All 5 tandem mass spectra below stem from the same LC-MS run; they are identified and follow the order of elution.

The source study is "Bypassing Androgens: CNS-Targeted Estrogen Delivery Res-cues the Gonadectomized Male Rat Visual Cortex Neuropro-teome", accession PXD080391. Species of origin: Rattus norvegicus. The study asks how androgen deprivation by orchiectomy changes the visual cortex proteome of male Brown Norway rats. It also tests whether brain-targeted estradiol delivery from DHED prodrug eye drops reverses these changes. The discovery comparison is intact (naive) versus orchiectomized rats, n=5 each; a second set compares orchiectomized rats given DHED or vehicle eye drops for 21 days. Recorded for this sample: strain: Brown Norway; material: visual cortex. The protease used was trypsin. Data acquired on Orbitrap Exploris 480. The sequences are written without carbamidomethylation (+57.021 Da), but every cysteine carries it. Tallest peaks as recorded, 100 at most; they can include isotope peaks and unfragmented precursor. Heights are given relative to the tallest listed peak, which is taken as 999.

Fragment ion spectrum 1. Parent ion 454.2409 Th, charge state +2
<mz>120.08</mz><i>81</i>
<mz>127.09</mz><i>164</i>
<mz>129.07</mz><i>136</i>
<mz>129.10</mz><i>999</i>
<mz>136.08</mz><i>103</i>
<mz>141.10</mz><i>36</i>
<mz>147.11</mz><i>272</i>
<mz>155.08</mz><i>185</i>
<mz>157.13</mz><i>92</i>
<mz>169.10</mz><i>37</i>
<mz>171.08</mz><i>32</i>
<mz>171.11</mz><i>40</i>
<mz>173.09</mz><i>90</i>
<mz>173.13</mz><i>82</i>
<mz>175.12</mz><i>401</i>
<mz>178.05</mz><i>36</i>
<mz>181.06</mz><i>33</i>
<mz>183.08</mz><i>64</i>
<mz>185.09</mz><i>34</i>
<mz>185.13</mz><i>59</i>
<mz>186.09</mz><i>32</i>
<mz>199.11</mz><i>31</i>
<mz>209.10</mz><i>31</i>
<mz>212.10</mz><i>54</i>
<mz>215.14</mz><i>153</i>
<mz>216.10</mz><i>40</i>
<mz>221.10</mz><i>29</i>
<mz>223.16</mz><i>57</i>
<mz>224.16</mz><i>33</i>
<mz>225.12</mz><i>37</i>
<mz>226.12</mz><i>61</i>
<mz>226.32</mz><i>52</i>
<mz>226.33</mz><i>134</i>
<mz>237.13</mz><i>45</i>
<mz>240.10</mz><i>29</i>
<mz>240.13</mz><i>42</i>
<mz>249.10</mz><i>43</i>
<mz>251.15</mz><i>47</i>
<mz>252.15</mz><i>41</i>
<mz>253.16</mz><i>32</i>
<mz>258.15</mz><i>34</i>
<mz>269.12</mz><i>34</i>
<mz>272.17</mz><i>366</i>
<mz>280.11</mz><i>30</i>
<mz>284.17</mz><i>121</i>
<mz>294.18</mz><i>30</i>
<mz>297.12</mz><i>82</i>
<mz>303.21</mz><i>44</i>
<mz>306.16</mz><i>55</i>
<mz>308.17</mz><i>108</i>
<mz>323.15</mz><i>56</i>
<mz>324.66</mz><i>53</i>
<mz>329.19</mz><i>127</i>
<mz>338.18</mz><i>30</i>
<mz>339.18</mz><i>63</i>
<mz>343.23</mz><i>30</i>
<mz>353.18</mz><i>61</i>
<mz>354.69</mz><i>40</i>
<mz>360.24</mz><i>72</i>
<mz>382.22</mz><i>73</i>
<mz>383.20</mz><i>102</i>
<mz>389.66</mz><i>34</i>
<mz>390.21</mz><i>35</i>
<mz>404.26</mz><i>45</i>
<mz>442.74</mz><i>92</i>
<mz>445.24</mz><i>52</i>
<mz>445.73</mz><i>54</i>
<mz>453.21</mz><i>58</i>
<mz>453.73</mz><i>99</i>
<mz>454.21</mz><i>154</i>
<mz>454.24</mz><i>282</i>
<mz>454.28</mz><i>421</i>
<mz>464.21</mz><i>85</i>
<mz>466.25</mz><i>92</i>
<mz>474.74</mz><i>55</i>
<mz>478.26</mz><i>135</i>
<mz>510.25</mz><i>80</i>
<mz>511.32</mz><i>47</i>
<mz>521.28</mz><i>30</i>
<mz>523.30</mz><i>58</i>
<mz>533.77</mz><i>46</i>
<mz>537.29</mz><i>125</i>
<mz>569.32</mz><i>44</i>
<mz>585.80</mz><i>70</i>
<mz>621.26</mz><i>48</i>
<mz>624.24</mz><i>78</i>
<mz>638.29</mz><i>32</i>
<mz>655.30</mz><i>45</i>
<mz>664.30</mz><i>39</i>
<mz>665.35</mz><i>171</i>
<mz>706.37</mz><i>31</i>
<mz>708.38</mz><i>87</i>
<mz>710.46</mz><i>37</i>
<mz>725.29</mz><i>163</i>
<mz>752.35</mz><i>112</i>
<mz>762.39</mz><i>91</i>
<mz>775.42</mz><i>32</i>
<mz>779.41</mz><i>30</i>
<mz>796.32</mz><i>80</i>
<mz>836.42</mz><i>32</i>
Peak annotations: 175.12 = y1 +R | 272.17 = y2 +P | 329.19 = y3 +G | 466.25 = y4 +H | 537.29 = y5 +A | 665.35 = y6 +Q | 324.66 = y6-NH3++ | 225.12 = b2-H2O | 353.18 = b3-H2O | 215.14 = a2 | 445.24 = prec-H2O++ | 445.73 = prec-NH3++
Peptide matches:
1) EIQAHGPR (99%)
Probably co-isolated: LATCSSDR/2 at m/z 455.21, with 185.13 = b2 | 464.21 = y4 | 624.24 = y5 | 725.29 = y6 | 796.32 = y7

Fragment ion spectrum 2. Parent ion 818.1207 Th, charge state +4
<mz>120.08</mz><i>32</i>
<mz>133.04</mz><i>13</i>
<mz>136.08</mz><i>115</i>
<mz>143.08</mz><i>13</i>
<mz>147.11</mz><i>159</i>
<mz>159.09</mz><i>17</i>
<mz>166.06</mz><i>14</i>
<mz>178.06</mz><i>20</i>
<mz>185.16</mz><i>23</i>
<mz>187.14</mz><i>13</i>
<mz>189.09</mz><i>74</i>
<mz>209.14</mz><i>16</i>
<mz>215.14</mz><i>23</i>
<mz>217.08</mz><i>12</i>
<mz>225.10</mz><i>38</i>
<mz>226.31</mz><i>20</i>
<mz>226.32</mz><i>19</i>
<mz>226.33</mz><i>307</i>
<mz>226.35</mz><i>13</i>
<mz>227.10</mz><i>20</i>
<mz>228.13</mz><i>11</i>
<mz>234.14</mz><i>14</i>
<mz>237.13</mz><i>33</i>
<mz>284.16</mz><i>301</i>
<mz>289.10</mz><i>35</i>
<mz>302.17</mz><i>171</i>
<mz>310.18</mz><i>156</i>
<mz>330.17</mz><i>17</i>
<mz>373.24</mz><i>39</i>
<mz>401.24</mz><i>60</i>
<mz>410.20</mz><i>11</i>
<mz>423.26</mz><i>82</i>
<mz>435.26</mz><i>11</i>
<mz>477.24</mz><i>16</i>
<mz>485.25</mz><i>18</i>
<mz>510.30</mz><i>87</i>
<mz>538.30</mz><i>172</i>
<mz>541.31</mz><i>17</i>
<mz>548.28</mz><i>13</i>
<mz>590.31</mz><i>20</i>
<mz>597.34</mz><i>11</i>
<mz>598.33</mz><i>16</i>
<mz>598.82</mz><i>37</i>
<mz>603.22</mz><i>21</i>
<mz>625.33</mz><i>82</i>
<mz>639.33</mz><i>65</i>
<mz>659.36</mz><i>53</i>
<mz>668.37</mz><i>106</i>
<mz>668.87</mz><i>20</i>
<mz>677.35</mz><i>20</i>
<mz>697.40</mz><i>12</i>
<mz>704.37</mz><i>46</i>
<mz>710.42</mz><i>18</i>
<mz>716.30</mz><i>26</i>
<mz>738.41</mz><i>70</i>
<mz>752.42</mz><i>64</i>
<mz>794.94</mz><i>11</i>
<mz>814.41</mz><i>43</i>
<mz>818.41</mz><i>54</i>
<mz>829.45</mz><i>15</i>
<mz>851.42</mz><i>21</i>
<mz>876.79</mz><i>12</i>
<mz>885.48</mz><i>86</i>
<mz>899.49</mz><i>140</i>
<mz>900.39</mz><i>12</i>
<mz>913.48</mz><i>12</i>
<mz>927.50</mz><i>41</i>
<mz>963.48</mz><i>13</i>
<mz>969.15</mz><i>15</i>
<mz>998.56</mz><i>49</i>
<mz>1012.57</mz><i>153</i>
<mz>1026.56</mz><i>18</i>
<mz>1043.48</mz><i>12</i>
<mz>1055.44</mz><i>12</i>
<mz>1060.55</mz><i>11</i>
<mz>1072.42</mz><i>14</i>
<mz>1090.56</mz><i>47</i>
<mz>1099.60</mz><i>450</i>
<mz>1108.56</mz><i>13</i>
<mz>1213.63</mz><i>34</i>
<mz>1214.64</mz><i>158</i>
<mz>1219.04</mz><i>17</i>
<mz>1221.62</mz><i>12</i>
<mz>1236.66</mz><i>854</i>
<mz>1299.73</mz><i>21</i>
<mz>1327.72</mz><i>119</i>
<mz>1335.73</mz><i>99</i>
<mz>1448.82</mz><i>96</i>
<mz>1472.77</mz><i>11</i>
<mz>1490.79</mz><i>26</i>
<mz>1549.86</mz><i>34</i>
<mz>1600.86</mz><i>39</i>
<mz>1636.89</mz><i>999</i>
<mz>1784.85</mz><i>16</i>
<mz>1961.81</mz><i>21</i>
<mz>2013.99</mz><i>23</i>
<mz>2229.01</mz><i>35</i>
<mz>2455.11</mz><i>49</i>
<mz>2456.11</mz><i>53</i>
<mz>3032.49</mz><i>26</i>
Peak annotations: 147.11 = y1 +K | 234.14 = y2 +S | 1060.55 = y8 | 2229.01 = y18 | 2455.11 = y20 +PE | 289.10 = b2 +CQ | 603.22 = b5 +QEG | 716.30 = b6 +L | 1219.04 = y20-H2O++ | 133.04 = a1 | 120.08 = F immonium | 136.08 = Y immonium | 159.09 = W immonium | 2456.11 = y20 iso1
Peptide matches:
1) CQQEGLVPEGSADDERDHWQQFYFLSK (90%)
Probably co-isolated: STLVHSLFLTDLYK/2 at m/z 818.95, with 189.09 = b2 | 302.17 = b3 | 310.18 = y2 | 401.24 = b4 | 423.26 = y3 | 538.30 = b5 | 625.33 = b6 | 639.33 = y5 | 738.41 = b7 | 752.42 = y6 | 885.48 = b8 | 899.49 = y7 | 998.56 = b9 | 1012.57 = y8 | 1099.60 = y9 | 1214.64 = b11 | 1236.66 = y10 | 1327.72 = b12 | 1335.73 = y11 | 1448.82 = y12 | 1490.79 = b13 | 1549.86 = y13

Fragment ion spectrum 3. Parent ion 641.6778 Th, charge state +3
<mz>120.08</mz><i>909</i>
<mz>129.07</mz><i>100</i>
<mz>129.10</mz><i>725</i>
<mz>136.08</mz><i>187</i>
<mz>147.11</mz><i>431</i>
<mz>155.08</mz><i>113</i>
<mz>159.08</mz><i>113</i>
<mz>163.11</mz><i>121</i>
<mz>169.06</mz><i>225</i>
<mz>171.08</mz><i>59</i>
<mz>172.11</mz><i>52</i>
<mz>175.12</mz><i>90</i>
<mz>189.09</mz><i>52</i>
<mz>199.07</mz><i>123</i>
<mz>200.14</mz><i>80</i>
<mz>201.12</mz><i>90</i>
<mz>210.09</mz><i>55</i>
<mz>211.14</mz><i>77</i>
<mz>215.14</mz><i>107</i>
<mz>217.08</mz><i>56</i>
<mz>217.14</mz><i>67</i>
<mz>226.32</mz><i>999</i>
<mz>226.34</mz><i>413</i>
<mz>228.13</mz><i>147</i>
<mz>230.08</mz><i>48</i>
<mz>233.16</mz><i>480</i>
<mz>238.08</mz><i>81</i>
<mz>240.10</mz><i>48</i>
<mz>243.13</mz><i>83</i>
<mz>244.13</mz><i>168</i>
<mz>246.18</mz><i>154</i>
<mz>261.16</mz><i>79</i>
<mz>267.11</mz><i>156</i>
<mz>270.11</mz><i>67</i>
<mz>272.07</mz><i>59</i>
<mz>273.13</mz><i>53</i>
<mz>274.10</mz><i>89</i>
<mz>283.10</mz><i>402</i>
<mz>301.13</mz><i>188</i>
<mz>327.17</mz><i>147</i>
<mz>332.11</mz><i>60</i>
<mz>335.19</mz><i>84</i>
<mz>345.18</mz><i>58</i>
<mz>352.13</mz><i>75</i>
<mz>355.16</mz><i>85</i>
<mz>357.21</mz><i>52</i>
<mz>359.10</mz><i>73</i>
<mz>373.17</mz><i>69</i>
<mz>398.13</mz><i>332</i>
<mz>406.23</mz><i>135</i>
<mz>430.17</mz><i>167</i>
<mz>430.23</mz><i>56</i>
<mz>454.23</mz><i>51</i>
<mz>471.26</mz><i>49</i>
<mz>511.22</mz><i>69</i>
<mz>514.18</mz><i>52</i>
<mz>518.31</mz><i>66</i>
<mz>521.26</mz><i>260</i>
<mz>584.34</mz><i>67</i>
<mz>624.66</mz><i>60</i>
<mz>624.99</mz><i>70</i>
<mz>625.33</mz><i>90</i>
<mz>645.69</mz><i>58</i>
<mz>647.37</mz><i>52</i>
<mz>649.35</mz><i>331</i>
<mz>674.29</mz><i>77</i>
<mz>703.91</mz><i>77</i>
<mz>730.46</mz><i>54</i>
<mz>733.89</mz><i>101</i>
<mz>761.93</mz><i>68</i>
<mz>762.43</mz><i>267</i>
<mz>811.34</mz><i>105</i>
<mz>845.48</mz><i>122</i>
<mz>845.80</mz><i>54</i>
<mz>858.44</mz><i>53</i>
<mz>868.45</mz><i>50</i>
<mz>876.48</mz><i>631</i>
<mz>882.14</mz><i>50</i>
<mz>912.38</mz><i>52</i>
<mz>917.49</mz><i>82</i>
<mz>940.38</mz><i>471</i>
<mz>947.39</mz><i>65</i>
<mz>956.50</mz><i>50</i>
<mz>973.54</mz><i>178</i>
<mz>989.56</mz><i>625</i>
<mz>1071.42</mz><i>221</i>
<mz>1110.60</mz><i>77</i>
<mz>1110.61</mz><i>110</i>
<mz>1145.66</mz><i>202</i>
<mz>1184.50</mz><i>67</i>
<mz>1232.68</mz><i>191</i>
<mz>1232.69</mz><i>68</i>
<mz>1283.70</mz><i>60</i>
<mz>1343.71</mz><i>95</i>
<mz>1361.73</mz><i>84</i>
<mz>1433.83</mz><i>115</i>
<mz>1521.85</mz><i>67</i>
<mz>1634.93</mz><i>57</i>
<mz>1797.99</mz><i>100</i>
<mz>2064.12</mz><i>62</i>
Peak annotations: 175.12 = y1 +R | 518.31 = y4 +VFP | 730.46 = y6 +LV | 973.54 = y8 +QD | 1110.61 = y9 +H | 1433.83 = y12 +PLL | 272.07 = b2-H2O | 359.10 = b3-H2O | 120.08 = F immonium
Peptide matches:
1) ECSIPLLHQDLVVFPR (90%)

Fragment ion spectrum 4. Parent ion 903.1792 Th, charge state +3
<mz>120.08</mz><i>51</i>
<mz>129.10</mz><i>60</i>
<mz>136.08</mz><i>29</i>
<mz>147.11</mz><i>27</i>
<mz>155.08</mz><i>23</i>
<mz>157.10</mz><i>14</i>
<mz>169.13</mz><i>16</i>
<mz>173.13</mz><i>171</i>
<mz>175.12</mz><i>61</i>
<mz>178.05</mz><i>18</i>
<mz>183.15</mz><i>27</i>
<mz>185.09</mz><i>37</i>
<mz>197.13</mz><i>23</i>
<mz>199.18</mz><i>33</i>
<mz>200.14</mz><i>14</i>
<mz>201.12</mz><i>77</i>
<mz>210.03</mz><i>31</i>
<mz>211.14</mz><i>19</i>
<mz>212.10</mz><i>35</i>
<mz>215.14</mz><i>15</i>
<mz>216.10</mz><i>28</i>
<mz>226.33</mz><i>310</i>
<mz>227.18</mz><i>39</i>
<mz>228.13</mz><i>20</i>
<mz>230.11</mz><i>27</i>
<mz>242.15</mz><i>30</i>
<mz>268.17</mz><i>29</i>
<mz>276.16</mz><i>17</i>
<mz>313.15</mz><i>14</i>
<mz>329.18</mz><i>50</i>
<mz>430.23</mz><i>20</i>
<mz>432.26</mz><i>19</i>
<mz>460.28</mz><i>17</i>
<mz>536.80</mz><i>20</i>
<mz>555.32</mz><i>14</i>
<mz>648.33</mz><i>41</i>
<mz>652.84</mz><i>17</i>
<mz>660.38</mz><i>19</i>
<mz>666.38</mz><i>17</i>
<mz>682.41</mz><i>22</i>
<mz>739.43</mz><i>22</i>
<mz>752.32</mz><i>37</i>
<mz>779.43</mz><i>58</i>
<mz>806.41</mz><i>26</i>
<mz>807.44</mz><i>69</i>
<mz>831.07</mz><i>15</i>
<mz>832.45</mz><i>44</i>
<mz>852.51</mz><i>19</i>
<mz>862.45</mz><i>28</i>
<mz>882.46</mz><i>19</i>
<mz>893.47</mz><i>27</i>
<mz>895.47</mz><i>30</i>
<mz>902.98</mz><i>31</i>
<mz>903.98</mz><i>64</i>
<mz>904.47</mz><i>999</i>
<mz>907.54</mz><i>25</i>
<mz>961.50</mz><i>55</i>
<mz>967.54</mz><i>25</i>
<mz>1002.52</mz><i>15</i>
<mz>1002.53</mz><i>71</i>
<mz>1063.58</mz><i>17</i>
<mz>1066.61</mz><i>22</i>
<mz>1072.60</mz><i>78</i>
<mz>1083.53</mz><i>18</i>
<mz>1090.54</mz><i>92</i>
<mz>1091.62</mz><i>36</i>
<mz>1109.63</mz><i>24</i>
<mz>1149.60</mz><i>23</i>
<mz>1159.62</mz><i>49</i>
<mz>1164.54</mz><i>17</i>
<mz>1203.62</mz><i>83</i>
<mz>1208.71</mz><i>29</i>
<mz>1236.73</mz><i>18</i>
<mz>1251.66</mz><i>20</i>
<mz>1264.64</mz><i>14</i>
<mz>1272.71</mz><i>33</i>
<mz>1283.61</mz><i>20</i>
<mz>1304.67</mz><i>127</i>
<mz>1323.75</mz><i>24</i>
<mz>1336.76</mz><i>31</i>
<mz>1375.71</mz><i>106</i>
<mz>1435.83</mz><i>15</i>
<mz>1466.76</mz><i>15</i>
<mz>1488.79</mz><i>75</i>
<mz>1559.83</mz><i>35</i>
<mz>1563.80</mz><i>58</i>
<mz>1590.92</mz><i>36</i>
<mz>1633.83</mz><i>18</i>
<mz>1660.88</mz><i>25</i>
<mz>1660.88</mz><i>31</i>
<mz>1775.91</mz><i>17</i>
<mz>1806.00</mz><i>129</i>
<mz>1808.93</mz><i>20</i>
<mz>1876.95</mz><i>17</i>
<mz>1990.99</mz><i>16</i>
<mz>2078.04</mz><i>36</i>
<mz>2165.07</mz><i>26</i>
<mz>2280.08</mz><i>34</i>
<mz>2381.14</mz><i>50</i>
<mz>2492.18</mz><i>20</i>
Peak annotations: 147.11 = y1 +K | 276.16 = y2 +E | 460.28 = y4 +LA | 862.45 = y8 | 1072.60 = y10 +PL | 536.80 = y10++ | 1159.62 = y11 +S | 1272.71 = y12 +L | 227.18 = b2 +IL | 907.54 = b9 | 1109.63 = b11 +TT | 555.32 = b11++ | 1208.71 = b12 +V | 1336.76 = b13 +Q | 1435.83 = b14 +V | 129.10 = y1-H2O | 329.18 = y3-H2O | 1091.62 = b11-H2O | 199.18 = a2
Peptide matches:
1) ILAGREPGITTVQVLSPLSDSILAEK (90%)
Probably co-isolated: SLQTDSSNTDTALATLEEALSEKER/3 at m/z 903.77, with 175.12 = y1 | 201.12 = b2 | 430.23 = b4 | 432.26 = y3 | 648.33 = y5 | 832.45 = y7 | 961.50 = y8 | 1090.54 = y9 | 1203.62 = y10 | 1304.67 = y11 | 1375.71 = y12 | 1488.79 = y13 | 1559.83 = y14 | 1660.88 = y15 | 1775.91 = y16 | 1876.95 = y17 | 1990.99 = y18 | 2078.04 = y19 | 2165.07 = y20 | 2280.08 = y21 | 2381.14 = y22

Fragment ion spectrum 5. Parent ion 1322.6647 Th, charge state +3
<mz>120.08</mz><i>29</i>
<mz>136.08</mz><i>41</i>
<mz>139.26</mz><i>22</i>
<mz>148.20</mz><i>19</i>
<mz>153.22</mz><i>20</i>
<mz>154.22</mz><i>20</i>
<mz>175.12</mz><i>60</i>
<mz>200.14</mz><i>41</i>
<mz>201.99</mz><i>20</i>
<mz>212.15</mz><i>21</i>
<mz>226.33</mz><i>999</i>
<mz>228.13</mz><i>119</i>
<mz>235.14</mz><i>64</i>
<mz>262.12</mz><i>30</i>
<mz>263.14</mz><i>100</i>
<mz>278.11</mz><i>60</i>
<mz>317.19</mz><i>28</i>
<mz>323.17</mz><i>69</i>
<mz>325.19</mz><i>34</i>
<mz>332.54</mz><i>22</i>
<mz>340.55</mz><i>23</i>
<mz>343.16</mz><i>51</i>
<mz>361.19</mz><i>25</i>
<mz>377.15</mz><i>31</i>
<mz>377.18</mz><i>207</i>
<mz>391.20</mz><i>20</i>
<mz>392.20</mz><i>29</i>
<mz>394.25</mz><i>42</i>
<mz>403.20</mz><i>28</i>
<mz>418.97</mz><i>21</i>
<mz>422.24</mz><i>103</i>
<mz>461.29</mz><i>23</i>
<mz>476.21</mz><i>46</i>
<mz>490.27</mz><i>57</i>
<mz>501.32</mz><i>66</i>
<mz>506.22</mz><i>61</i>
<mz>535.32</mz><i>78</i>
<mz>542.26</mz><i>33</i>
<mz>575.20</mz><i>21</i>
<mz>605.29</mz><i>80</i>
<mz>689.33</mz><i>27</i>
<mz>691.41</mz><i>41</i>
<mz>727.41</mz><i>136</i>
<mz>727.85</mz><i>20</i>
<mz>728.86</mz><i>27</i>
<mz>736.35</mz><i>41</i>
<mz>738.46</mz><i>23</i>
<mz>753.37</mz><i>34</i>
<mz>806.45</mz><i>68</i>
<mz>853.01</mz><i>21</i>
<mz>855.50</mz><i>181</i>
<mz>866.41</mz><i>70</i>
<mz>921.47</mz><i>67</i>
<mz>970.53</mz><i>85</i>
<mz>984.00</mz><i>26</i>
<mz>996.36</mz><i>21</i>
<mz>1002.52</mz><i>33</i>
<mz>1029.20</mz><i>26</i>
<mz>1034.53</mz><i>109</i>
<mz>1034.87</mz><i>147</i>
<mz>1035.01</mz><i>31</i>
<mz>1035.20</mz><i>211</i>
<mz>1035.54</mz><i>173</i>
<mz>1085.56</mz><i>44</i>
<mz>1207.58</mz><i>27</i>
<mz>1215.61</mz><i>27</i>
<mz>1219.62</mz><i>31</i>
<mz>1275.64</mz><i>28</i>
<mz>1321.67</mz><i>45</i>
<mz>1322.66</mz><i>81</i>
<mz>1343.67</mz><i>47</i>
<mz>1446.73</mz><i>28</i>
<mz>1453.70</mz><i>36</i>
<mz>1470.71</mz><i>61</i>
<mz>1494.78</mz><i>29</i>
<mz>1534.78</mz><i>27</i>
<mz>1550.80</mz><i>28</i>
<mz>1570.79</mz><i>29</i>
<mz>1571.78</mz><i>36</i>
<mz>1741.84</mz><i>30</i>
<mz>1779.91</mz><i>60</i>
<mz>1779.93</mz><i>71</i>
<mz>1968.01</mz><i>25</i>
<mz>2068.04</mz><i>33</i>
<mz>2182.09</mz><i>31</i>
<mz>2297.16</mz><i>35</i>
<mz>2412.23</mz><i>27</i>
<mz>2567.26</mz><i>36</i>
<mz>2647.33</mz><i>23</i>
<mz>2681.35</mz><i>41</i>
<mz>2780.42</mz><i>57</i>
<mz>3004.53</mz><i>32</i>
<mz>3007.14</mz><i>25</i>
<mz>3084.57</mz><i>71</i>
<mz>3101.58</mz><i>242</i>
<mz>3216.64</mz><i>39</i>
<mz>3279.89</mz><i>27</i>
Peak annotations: 175.12 = y1 +R | 317.19 = y3 +AA | 501.32 = y5 +AL | 727.41 = y7 +PE | 855.50 = y8 +K | 970.53 = y9 +D | 1085.56 = y10 +D | 1470.71 = y13 +QQE | 1779.93 = y16 +PLV | 1550.80 = y29++ | 263.14 = b2 +VY | 377.18 = b3 +N | 490.27 = b4 +L | 605.29 = b5 +D | 866.41 = b7 +FN | 1453.70 = y13-NH3 | 235.14 = a2 | 1322.66 = prec+++ | 323.17 = PPQ internal | 325.19 = PQV internal | 343.16 = NLD internal | 391.20 = YNL internal | 422.24 = PPQV internal | 506.22 = YNLD internal | 535.32 = PPQVL internal | 120.08 = F immonium | 136.08 = Y immonium
Peptide matches:
1) VYNLDFNPPQVLGVDDITGEPLVQQEDDKPEALAAR (90%)